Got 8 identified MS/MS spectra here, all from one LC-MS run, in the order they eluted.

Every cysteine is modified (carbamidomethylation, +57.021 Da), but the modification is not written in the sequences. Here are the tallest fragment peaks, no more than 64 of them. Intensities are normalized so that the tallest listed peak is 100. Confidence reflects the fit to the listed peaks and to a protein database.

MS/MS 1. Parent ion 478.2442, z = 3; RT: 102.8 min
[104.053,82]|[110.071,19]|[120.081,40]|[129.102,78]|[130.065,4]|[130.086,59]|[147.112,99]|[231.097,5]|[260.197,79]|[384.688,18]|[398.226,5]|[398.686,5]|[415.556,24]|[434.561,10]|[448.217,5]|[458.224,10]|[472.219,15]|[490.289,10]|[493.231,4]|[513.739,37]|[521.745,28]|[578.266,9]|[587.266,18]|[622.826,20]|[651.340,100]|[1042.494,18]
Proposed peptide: MGHRQWFTEIK
Est. probability: 99%
Close rivals: n/a
Elemental formula: C65H97N19O16S
Theoretical neutral mass: 1431.7081 Da
Precursor error: +1.8 ppm
Bond coverage: 6 of 10
Annotated peaks:
[104.053,82] [imm M]|[110.071,19] [imm H]|[120.081,40] [imm F]|[129.102,78] [y1-18]|[130.065,4] [?]|[130.086,59] [y1-17]|[147.112,99] [y1]|[231.097,5] [int TE]|[260.197,79] [y2]|[384.688,18] [?]|[398.226,5] [?]|[398.686,5] [b6^2]|[415.556,24] [y9^3]|[434.561,10] [y10^3]|[448.217,5] [?]|[458.224,10] [?]|[472.219,15] [b7^2]|[490.289,10] [y4]|[493.231,4] [?]|[513.739,37] [b8-18^2]|[521.745,28] [?]|[578.266,9] [b9-18^2]|[587.266,18] [b9^2]|[622.826,20] [y9^2]|[651.340,100] [y10^2]|[1042.494,18] [?]

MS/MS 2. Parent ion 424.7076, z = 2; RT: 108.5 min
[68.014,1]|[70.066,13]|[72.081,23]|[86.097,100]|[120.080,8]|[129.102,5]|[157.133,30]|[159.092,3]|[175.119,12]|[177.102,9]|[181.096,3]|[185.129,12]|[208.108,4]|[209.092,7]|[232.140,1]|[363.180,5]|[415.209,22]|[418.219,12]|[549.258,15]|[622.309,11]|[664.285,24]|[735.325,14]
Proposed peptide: LADWMGR
Est. probability: 99%
Close rivals: n/a
Elemental formula: C37H57N11O10S
Theoretical neutral mass: 847.4011 Da
Precursor error: -0.5 ppm
Bond coverage: 6 of 6
Annotated peaks:
[68.014,1] [?]|[70.066,13] [?]|[72.081,23] [?]|[86.097,100] [imm L/I]|[120.080,8] [?]|[129.102,5] [?]|[157.133,30] [a2]|[159.092,3] [imm W]|[175.119,12] [y1]|[177.102,9] [?]|[181.096,3] [?]|[185.129,12] [b2]|[208.108,4] [?]|[209.092,7] [?]|[232.140,1] [y2]|[363.180,5] [y3]|[415.209,22] [?]|[418.219,12] [?]|[549.258,15] [y4]|[622.309,11] [?]|[664.285,24] [y5]|[735.325,14] [y6]

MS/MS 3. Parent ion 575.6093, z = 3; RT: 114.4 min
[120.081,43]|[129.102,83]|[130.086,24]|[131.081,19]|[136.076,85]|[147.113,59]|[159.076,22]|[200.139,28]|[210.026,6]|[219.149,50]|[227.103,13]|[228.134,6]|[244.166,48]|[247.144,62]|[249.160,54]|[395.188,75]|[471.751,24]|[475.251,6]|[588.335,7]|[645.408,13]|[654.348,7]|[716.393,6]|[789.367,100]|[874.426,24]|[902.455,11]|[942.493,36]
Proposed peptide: SAIYCTSPEQLEQAK
Est. probability: 90%
Close rivals: n/a
Elemental formula: C73H117N19O27S
Theoretical neutral mass: 1723.8087 Da
Precursor error: -1.5 ppm
Bond coverage: 6 of 14
Annotated peaks:
[120.081,43] [?]|[129.102,83] [y1-18]|[130.086,24] [y1-17]|[131.081,19] [a2]|[136.076,85] [imm Y]|[147.113,59] [y1]|[159.076,22] [b2]|[200.139,28] [y2-18]|[210.026,6] [?]|[219.149,50] [?]|[227.103,13] [?]|[228.134,6] [?]|[244.166,48] [a3]|[247.144,62] [?]|[249.160,54] [?]|[395.188,75] [?]|[471.751,24] [y8^2]|[475.251,6] [y4]|[588.335,7] [y5]|[645.408,13] [?]|[654.348,7] [?]|[716.393,6] [y6]|[789.367,100] [?]|[874.426,24] [?]|[902.455,11] [?]|[942.493,36] [y8]

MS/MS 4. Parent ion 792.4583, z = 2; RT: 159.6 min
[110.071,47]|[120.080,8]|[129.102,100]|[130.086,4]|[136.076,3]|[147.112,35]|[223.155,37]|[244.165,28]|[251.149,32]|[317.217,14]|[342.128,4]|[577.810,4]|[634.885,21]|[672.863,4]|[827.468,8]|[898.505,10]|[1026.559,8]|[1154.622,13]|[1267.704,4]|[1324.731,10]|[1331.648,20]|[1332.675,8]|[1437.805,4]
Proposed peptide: SLDRELLAQQLGLK
Est. probability: 99%
Close rivals: n/a
Elemental formula: C69H122N20O22
Theoretical neutral mass: 1582.9043 Da
Precursor error: -1.4 ppm
Bond coverage: 8 of 13
Annotated peaks:
[110.071,47] [?]|[120.080,8] [?]|[129.102,100] [y1-18]|[130.086,4] [y1-17]|[136.076,3] [?]|[147.112,35] [y1]|[223.155,37] [?]|[244.165,28] [?]|[251.149,32] [?]|[317.217,14] [y3]|[342.128,4] [?]|[577.810,4] [b10^2]|[634.885,21] [y11^2]|[672.863,4] [?]|[827.468,8] [b7]|[898.505,10] [b8]|[1026.559,8] [b9]|[1154.622,13] [b10]|[1267.704,4] [b11]|[1324.731,10] [b12]|[1331.648,20] [?]|[1332.675,8] [?]|[1437.805,4] [b13]

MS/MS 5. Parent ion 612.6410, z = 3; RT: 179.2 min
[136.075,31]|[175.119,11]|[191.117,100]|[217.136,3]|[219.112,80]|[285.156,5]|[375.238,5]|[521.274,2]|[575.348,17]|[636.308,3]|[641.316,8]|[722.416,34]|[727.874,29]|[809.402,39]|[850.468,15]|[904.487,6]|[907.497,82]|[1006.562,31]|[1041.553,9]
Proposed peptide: AFYGVQEHCLETLLR
Est. probability: 90%
Close rivals: n/a
Elemental formula: C82H126N22O24S
Theoretical neutral mass: 1834.9036 Da
Precursor error: -1.3 ppm
Bond coverage: 5 of 14
Annotated peaks:
[136.075,31] [imm Y]|[175.119,11] [y1]|[191.117,100] [a2]|[217.136,3] [?]|[219.112,80] [b2]|[285.156,5] [int GVQ]|[375.238,5] [?]|[521.274,2] [y8^2]|[575.348,17] [?]|[636.308,3] [?]|[641.316,8] [y10-17^2]|[722.416,34] [?]|[727.874,29] [y12^2]|[809.402,39] [y13^2]|[850.468,15] [?]|[904.487,6] [y7]|[907.497,82] [?]|[1006.562,31] [?]|[1041.553,9] [y8]

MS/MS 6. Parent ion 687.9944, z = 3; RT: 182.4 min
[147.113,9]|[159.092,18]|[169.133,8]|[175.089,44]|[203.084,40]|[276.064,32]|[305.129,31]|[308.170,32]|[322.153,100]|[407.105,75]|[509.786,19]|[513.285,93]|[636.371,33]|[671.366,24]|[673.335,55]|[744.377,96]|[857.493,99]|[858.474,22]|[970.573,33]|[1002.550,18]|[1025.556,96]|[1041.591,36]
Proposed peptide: MAMNDEETVALIAGGHAFGK
Est. probability: 90%
Close rivals: n/a
Elemental formula: C88H140N24O29S2
Theoretical neutral mass: 2060.9659 Da
Precursor error: -2.2 ppm
Bond coverage: 5 of 19
Annotated peaks:
[147.113,9] [y1]|[159.092,18] [?]|[169.133,8] [?]|[175.089,44] [a2]|[203.084,40] [b2]|[276.064,32] [?]|[305.129,31] [?]|[308.170,32] [?]|[322.153,100] [?]|[407.105,75] [?]|[509.786,19] [?]|[513.285,93] [?]|[636.371,33] [?]|[671.366,24] [?]|[673.335,55] [y7]|[744.377,96] [y8]|[857.493,99] [?]|[858.474,22] [?]|[970.573,33] [?]|[1002.550,18] [?]|[1025.556,96] [?]|[1041.591,36] [y11]

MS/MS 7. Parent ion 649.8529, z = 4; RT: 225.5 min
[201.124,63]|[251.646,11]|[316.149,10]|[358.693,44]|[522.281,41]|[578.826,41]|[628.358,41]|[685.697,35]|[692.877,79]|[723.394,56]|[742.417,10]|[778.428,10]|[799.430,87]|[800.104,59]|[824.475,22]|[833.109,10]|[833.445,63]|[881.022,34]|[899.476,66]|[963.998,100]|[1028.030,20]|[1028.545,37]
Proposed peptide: VTDILKEGQEVEVLVLDVDNRGR
Est. probability: 99%
Close rivals: n/a
Elemental formula: C111H190N32O39
Theoretical neutral mass: 2595.3868 Da
Precursor error: -1.7 ppm
Bond coverage: 14 of 22
Annotated peaks:
[201.124,63] [b2]|[251.646,11] [y4^2]|[316.149,10] [b3]|[358.693,44] [y6^2]|[522.281,41] [y9^2]|[578.826,41] [y10^2]|[628.358,41] [y11^2]|[685.697,35] [y18^3]|[692.877,79] [y12^2]|[723.394,56] [y19^3]|[742.417,10] [y13^2]|[778.428,10] [?]|[799.430,87] [y21^3]|[800.104,59] [?]|[824.475,22] [?]|[833.109,10] [y22^3]|[833.445,63] [?]|[881.022,34] [?]|[899.476,66] [y16^2]|[963.998,100] [y17^2]|[1028.030,20] [y18^2]|[1028.545,37] [?]

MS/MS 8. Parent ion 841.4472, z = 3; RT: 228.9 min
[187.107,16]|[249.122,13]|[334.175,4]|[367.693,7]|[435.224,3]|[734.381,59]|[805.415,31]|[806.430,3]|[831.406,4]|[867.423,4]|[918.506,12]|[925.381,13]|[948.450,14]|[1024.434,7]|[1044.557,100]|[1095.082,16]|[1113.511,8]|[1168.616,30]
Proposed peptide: SVFTPVTRPELETFLAPYELGR
Est. probability: 90%
Close rivals: n/a
Elemental formula: C117H180N28O34
Theoretical neutral mass: 2521.3217 Da
Precursor error: -0.8 ppm
Bond coverage: 6 of 21
Annotated peaks:
[187.107,16] [b2]|[249.122,13] [int FT]|[334.175,4] [b3]|[367.693,7] [y6^2]|[435.224,3] [b4]|[734.381,59] [y6]|[805.415,31] [y7]|[806.430,3] [?]|[831.406,4] [?]|[867.423,4] [?]|[918.506,12] [y8]|[925.381,13] [?]|[948.450,14] [?]|[1024.434,7] [?]|[1044.557,100] [y18^2]|[1095.082,16] [y19^2]|[1113.511,8] [?]|[1168.616,30] [y20^2]

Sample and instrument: Species: Pseudomonas putida KT2440. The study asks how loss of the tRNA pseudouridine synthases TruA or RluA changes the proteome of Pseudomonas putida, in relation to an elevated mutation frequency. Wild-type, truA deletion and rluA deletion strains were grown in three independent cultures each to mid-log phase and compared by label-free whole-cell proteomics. Sample details: strain: PaW85 (KT2440 isogenic); material: whole cells; genotype: truA deletion; medium: M9 glucose + casamino acids; time: mid-log phase. The digest was prepared with trypsin. For these measurements the instrument was LTQ Orbitrap XL.